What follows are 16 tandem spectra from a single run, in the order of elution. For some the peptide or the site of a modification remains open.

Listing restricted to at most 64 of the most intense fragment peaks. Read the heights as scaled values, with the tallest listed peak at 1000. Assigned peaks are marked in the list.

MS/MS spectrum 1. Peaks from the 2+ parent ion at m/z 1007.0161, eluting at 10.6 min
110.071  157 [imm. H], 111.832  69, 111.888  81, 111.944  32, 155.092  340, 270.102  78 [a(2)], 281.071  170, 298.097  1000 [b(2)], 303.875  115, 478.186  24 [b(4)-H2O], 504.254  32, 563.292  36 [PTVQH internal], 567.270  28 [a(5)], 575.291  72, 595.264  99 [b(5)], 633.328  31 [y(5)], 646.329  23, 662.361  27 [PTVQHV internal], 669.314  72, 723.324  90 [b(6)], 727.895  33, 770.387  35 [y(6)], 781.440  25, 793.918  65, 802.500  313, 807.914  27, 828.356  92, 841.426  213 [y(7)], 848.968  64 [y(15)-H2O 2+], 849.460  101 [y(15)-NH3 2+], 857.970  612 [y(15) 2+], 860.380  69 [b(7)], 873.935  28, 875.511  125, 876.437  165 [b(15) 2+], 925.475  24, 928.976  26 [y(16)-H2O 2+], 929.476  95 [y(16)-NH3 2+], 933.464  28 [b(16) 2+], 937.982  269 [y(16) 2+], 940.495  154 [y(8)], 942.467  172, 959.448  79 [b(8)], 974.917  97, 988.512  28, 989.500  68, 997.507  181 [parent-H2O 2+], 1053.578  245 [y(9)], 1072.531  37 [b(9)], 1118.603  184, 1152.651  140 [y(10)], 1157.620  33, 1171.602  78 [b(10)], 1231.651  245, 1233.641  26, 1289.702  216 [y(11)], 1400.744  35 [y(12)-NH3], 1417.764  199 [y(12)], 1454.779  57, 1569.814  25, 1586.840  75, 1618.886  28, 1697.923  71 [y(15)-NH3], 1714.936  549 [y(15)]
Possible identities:
#1 HC(cam)PTVQHVLVAHRTDNK with an M+1 precursor (prob. 0.99)
Chemical formula: C85H138N30O25S
Order not fixed by the main ion series: P3-V5, R13-D15

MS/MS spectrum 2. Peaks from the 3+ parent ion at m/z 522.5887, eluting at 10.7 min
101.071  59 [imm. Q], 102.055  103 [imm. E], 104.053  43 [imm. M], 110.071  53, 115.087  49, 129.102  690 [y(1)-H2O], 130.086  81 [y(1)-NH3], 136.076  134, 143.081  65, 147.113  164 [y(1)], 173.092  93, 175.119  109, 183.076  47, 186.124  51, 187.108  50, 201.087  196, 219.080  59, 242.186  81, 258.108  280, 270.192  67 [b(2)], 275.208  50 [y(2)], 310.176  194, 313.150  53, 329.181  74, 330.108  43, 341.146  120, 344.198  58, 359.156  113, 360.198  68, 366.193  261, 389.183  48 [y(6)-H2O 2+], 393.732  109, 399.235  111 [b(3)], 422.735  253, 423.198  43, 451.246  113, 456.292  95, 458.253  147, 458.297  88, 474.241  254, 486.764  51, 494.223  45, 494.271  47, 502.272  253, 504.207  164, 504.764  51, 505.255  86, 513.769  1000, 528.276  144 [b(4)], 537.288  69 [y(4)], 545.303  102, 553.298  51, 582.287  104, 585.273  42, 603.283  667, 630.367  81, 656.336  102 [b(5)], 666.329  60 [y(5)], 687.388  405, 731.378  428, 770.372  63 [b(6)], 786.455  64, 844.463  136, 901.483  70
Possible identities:
#1 RLEEQNEEMMKK with an M+1 precursor (prob. 0.90)
Chemical formula: C63H109N19O23S2
Order not fixed by the main ion series: R1-L2

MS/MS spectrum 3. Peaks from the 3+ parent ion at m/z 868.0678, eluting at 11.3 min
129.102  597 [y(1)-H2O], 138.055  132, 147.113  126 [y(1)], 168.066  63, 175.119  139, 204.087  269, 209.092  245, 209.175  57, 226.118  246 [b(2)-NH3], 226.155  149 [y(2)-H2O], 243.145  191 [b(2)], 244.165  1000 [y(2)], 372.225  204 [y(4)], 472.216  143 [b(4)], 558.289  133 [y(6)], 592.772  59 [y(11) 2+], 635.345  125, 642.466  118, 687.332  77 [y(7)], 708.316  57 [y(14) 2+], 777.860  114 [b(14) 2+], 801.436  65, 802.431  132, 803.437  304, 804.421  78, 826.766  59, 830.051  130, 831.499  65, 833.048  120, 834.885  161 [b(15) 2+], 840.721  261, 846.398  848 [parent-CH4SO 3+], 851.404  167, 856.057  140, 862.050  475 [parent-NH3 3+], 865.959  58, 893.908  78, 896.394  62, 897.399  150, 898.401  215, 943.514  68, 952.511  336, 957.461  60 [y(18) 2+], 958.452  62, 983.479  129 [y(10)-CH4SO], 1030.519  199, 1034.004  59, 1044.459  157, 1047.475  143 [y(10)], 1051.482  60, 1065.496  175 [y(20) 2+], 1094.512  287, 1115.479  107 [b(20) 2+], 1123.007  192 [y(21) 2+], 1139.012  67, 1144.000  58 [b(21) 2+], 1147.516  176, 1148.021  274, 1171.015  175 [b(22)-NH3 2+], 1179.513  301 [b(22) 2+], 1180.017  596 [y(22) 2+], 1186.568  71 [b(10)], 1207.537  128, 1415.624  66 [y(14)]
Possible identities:
#1 NKNDSEKEQISSGHNM(ox)VEGEGAPK with an M+1 precursor (prob. 0.99)
Chemical formula: C104H169N33O43S
Order not fixed by the main ion series: N1-K2, S5-E6, K7-I10, S11-G13, M16-V17, G19-E20

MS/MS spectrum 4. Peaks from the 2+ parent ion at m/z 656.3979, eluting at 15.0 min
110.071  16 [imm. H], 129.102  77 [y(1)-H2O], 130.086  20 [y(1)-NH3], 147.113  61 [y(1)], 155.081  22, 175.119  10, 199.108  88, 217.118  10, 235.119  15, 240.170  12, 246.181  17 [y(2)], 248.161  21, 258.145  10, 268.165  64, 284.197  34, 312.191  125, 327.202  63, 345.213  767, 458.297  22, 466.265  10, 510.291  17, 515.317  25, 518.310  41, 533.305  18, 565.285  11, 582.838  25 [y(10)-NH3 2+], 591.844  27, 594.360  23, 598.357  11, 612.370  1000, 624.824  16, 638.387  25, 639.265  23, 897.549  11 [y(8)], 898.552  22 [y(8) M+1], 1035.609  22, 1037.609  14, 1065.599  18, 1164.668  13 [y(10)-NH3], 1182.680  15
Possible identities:
#1 KFHGDRIPIVK with an M+2 precursor (prob. 0.45)
#2 TPLTRTPAKPTK with an M+1 precursor (prob. 0.30)

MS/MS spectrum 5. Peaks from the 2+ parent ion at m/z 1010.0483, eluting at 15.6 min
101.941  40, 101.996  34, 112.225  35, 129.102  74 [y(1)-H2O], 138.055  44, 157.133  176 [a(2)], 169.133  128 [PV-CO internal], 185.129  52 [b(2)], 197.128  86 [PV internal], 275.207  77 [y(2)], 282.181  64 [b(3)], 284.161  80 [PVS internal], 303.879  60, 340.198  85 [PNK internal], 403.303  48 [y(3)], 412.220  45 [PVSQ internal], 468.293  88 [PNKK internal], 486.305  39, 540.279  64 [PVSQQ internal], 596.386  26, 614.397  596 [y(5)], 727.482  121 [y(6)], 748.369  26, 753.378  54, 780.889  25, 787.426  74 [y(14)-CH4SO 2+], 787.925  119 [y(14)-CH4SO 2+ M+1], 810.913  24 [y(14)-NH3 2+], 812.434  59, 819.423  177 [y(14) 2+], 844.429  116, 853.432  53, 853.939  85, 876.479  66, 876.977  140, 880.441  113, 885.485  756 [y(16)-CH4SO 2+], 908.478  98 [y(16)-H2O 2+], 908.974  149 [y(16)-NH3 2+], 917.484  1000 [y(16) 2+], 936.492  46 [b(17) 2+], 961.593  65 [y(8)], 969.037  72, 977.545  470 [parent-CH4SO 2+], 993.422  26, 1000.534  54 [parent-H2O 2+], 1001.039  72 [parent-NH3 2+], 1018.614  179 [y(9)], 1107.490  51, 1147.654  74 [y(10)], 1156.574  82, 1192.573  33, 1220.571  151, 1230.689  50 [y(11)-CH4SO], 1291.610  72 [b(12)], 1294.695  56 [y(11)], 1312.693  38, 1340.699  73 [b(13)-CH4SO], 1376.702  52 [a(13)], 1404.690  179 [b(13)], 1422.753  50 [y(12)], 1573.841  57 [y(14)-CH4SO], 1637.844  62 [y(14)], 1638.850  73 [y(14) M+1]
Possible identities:
#1 AIPVSQQM(ox)EGPHLPNKKK with an M+1 precursor (prob. 0.99)
Chemical formula: C88H148N26O26S
Order not fixed by the main ion series: A1-I2, S5-Q6, P11-H12, P14-N15

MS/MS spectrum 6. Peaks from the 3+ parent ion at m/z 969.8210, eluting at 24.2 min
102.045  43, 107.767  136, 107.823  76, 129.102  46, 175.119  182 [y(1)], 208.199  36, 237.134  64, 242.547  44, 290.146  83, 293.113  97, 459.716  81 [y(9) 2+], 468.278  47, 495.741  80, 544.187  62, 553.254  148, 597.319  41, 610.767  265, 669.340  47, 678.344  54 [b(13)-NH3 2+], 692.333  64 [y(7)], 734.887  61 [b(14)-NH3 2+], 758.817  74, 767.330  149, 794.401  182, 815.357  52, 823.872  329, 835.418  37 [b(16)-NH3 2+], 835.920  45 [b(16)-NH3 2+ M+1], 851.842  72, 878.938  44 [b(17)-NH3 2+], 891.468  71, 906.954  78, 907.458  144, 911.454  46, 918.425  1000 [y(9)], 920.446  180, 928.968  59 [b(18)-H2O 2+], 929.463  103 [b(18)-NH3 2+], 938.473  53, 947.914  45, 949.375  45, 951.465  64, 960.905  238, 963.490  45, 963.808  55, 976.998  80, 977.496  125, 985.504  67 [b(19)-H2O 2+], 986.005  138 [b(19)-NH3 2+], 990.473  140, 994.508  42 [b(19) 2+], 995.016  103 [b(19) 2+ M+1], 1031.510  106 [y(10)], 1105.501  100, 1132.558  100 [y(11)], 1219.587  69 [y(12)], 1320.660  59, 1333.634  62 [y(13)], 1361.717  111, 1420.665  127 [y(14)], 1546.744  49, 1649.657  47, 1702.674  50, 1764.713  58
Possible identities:
#1 QKTHVHIGEGPSTISNSTIPENATSSGR with an M+2 precursor (prob. 0.90)
Chemical formula: C120H197N39O45
Order not fixed by the main ion series: Q1-I14, P20-E21, N22-G27

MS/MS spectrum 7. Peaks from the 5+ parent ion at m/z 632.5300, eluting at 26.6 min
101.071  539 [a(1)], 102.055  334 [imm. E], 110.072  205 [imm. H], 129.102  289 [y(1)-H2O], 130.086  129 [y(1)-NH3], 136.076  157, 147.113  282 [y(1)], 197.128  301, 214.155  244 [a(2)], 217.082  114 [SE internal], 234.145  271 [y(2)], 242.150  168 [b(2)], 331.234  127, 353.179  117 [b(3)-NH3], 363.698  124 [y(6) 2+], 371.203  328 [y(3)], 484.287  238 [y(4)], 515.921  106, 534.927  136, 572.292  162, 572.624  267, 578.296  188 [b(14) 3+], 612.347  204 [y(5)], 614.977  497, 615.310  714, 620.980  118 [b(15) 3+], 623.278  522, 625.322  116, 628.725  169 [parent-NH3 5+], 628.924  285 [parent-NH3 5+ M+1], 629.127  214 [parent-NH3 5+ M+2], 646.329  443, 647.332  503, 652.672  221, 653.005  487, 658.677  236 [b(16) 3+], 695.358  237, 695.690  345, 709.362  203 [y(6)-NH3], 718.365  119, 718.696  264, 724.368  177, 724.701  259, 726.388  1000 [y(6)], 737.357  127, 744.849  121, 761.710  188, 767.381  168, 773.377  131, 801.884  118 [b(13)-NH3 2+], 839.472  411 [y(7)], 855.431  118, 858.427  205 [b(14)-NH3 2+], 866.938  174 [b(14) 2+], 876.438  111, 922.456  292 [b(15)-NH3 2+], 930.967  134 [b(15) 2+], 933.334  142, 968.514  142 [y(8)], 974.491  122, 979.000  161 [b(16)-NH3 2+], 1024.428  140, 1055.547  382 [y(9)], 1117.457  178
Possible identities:
#1 QLQQQREEKEQHGLQLQSEINQLHSK with an M+2 precursor (prob. 0.99)
Chemical formula: C132H218N44O46
Order not fixed by the main ion series: Q1-L2, Q3-L14

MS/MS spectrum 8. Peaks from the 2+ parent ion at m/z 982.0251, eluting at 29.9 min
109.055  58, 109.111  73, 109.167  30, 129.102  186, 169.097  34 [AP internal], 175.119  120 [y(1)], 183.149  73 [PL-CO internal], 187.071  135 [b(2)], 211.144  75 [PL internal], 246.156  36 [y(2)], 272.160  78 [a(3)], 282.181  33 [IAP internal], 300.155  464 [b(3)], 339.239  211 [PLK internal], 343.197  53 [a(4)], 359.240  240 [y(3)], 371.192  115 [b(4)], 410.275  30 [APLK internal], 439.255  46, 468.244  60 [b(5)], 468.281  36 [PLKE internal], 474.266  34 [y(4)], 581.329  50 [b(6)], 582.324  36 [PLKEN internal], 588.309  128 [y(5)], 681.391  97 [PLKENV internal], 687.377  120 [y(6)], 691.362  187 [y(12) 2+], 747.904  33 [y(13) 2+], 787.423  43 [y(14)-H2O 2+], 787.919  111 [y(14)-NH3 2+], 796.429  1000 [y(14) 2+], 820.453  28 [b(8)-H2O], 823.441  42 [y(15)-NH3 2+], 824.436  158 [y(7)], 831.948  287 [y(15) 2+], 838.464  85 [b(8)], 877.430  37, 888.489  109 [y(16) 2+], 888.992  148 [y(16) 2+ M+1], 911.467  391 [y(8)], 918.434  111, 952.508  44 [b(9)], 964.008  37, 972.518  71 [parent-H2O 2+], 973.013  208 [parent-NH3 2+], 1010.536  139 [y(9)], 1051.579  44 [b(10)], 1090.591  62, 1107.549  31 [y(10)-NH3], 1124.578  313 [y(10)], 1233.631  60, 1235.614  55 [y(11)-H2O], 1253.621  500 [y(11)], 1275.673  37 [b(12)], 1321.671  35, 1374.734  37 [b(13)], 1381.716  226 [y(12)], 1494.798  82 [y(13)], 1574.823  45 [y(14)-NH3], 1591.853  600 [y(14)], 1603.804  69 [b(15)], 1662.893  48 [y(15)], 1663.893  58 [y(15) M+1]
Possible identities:
#1 GEIAPLKENVSHVNDLAR with an M+1 precursor (prob. 0.99)
Chemical formula: C84H140N26O28
Order not fixed by the main ion series: G1-E2

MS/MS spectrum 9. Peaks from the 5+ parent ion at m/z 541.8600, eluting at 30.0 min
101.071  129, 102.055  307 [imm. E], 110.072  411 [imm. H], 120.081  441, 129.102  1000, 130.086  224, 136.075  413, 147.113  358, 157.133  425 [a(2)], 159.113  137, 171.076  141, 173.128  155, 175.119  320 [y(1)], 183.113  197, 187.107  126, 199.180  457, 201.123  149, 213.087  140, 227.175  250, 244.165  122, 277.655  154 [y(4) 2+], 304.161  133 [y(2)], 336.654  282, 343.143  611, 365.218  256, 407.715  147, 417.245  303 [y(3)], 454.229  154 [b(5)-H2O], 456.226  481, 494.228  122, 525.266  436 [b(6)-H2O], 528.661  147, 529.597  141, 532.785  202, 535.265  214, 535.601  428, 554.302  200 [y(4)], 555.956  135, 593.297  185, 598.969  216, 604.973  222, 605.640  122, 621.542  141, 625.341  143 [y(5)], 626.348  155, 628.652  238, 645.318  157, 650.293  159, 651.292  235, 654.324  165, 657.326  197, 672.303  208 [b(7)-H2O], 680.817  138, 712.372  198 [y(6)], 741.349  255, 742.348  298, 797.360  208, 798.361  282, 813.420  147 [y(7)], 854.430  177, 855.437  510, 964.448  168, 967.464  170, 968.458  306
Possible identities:
#1 AITDAAM(ox)MAEELKKEQ(deam)DTSAHLER (prob. 0.25)
#2 AITDAAMM(ox)AEELKKEQ(deam)DTSAHLER (prob. 0.20)
#3 AITDAAM(ox)MAEELKKEQDTSAHLER with an M+1 precursor (prob. 0.20)

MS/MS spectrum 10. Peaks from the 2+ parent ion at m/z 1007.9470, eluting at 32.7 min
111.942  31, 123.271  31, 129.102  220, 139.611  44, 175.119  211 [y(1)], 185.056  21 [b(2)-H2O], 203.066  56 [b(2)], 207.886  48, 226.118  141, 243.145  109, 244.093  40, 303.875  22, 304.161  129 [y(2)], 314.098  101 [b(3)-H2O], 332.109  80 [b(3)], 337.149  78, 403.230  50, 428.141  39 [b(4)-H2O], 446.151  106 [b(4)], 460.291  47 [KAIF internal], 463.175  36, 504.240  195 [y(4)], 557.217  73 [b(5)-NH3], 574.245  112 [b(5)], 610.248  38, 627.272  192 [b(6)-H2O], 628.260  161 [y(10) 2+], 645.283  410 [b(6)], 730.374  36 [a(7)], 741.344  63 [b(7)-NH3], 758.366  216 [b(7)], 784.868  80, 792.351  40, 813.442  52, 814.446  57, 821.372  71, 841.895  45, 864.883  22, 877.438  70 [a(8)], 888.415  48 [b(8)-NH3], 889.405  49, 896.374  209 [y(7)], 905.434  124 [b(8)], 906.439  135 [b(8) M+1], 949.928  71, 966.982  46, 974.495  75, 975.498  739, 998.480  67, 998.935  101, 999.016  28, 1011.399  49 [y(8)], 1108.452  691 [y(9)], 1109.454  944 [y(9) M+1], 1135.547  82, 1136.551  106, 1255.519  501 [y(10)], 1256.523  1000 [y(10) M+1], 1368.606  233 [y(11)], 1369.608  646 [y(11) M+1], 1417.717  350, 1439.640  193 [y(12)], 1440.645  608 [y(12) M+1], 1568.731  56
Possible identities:
#1 DSENKAIFPDNYDAEER with an M+2 precursor (prob. 0.99)
Chemical formula: C85H125N23O34
Order not fixed by the main ion series: D1-S2, N11-D13, A14-E15

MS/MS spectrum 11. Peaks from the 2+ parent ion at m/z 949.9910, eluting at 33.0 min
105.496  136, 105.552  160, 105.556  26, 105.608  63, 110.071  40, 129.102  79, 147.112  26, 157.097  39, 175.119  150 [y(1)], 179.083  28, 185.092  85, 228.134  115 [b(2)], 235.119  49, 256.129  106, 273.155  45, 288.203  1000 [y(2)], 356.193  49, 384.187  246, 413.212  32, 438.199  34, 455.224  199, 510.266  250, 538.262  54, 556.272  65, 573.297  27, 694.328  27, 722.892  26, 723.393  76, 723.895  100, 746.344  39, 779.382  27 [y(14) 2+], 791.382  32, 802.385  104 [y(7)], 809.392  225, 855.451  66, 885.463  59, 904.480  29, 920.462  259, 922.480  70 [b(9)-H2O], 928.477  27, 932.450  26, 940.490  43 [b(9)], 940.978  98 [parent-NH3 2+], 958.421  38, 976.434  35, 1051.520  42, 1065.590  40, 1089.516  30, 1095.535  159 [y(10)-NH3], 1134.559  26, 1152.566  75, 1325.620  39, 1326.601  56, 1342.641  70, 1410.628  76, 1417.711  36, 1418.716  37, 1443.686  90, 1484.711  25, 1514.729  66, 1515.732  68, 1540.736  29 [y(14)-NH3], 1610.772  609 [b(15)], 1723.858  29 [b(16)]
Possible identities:
#1 VQLGPYQPGRPAAC(cam)DLR with an M+1 precursor (prob. 0.85)
Chemical formula: C82H132N26O24S
Order not fixed by the main ion series: V1-Q2, G4-G9, P11-D15

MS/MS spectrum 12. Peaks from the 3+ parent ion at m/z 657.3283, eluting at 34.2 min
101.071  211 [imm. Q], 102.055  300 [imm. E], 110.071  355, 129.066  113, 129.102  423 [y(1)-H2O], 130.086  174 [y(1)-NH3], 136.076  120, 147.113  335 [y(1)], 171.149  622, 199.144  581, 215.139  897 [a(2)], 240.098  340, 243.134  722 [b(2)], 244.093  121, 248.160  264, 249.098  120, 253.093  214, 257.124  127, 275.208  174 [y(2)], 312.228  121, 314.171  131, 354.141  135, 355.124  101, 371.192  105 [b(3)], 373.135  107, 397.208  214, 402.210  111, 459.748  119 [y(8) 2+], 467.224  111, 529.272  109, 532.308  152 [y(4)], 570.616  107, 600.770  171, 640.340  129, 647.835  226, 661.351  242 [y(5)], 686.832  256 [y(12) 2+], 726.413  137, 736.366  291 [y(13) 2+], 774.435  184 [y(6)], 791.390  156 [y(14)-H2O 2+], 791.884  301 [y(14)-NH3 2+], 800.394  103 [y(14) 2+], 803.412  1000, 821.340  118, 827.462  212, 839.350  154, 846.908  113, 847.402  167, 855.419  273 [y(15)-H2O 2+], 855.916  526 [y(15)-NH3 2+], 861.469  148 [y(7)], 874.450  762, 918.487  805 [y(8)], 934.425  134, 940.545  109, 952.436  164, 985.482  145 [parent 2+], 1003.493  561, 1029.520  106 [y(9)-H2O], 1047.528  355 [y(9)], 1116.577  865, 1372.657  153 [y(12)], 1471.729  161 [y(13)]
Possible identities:
#1 LEQQVD(-h2o)DLEGSLEQEKK (prob. 0.45)
#2 LEQQVDD(-h2o)LEGSLEQEKK (prob. 0.45)

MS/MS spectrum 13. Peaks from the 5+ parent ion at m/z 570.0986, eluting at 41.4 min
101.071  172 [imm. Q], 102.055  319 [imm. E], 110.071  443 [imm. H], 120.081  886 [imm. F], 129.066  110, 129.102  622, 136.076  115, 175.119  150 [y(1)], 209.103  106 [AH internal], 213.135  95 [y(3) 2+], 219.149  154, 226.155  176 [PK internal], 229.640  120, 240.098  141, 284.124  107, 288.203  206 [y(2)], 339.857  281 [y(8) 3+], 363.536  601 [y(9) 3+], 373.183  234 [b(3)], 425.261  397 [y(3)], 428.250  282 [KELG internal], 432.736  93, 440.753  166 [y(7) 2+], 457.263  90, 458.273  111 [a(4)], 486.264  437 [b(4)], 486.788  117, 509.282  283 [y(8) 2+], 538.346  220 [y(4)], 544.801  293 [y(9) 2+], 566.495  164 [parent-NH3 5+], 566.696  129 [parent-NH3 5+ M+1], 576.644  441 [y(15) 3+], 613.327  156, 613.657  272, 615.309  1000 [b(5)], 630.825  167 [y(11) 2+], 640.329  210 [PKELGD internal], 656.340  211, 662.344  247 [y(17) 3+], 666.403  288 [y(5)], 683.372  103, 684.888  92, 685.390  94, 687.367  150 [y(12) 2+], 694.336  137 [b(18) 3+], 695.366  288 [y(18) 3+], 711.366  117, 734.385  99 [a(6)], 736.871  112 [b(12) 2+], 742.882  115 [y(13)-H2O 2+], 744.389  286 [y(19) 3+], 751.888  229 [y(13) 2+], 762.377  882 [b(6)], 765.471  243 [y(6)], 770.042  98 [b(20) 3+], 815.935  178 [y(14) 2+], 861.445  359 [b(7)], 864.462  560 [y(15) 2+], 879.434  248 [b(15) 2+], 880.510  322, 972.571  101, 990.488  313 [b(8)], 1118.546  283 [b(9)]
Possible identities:
#1 SRELEFVEQPKELGDAHDVQIHLR with an M+1 precursor (prob. 0.99)
Chemical formula: C124H197N37O40
Order not fixed by the main ion series: S1-E3, G14-D15

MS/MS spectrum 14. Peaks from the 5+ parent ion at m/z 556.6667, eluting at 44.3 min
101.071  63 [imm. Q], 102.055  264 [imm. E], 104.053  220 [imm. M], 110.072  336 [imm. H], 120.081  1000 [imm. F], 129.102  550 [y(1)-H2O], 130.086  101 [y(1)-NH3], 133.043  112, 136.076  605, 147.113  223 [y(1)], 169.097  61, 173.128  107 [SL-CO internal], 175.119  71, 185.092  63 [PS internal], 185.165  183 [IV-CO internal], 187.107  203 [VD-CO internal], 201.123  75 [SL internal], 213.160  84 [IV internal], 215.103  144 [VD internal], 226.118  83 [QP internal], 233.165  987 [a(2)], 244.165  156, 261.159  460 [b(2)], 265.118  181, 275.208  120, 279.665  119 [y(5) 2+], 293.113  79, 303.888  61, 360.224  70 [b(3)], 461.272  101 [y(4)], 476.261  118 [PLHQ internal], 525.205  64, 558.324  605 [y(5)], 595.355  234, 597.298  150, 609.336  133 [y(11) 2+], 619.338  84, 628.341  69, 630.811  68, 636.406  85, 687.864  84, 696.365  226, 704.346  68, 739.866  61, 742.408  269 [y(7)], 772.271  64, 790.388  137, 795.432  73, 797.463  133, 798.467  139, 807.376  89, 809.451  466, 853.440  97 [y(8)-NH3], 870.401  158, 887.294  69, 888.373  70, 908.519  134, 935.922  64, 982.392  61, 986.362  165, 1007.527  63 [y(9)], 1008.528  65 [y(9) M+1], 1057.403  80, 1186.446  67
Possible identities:
#1 FIVDGWHEM(ox)DAENPLHQPSPSLNK with an M+2 precursor (prob. 0.60)
#2 FIVDGW(ox)HEMDAENPLHQPSPSLNK with an M+2 precursor (prob. 0.25)

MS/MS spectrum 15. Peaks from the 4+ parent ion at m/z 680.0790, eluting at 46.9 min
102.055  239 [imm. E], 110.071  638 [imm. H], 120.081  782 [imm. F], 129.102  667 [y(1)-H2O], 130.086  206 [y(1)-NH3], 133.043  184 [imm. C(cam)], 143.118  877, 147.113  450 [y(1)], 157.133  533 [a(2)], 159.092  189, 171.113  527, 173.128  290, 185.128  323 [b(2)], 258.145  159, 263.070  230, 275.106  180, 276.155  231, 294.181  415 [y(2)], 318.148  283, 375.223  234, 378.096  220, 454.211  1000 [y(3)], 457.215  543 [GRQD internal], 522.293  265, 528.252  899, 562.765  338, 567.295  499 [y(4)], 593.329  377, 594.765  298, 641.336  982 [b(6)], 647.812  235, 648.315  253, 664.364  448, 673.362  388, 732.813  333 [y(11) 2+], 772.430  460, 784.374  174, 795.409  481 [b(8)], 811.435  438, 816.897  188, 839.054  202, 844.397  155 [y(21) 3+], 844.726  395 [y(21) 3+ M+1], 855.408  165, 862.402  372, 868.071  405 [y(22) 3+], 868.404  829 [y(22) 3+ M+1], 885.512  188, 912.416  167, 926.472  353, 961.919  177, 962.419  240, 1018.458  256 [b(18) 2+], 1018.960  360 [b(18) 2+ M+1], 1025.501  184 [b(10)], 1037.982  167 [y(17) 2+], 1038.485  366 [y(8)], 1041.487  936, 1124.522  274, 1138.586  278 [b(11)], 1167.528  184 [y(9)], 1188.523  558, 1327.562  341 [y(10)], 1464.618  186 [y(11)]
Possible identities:
#1 IAGRQDPGTELLHC(cam)ENEDLIC(cam)FK with an M+2 precursor (prob. 0.99)
Chemical formula: C115H183N33O39S2
Order not fixed by the main ion series: G3-D6, P7-G8, T9-E10, N16-D18

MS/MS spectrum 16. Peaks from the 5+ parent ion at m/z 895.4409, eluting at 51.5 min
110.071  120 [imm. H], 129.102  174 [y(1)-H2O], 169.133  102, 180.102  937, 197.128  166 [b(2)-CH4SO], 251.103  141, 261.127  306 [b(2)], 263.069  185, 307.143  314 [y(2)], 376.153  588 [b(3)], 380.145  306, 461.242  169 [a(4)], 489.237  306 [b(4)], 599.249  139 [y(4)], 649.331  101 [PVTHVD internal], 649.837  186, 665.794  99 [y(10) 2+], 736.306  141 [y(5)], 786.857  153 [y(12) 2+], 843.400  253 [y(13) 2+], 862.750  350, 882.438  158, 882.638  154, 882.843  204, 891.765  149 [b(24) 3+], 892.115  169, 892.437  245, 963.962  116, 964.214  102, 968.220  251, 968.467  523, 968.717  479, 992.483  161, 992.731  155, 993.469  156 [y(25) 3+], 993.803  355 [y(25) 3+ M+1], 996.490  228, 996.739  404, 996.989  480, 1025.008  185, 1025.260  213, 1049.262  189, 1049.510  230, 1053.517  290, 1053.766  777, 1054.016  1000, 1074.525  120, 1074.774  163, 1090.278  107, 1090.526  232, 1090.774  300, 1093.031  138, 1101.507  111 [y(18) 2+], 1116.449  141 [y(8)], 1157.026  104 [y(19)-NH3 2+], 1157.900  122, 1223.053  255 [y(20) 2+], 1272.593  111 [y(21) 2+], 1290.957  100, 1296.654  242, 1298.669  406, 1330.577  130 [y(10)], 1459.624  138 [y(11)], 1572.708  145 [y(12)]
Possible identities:
#1 IM(ox)DLLGDQVKLNHPVTHVDQSSDNIIIETLNHEHYEC(cam)K with an M+2 precursor (prob. 0.85)
Chemical formula: C192H304N54O65S2
Order not fixed by the main ion series: I1-M2, L5-H13, P14-H17, D19-Q20, S21-N24, T29-L30, N31-E33, Y35-E36, C37-K38

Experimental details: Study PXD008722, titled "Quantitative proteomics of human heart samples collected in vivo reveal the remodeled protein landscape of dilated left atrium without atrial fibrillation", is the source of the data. Sample species: Homo sapiens. Sample conditions: material: right atrium biopsy; clinical group: mitral valve regurgitation; fraction: 9. Proteolytic enzyme: trypsin. Instrument used: Q Exactive. Fragmentation used: HCD.